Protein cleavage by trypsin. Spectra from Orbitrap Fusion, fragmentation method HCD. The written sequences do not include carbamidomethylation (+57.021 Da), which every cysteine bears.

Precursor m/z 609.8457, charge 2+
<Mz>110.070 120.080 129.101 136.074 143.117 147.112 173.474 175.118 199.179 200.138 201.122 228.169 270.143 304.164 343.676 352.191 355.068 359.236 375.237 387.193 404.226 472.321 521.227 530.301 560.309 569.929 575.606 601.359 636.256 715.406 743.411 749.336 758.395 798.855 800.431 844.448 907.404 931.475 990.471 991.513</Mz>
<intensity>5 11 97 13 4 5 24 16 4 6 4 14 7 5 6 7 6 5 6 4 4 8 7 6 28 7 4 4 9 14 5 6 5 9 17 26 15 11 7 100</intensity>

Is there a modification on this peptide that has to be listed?
Nope.

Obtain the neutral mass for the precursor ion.
1217.677 Da, which is the difference m/z − 1.00728 multiplied by 2.

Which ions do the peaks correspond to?
175.12 → y1 +R
359.24 → y3 +AI
472.32 → y4 +I
601.36 → y5 +E
715.41 → y6 +N
844.45 → y7 +E
991.51 → y8 +F
560.31 → y9 2+ +K
228.17 → b2 +VK
375.24 → b3 +F
931.48 → b8
120.08 → immonium F

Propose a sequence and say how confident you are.
1) VKFENEIAIR (confidence 0.99)

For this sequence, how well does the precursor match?
The calculated value is m/z 609.8457, and the resulting error is 0.0 ppm.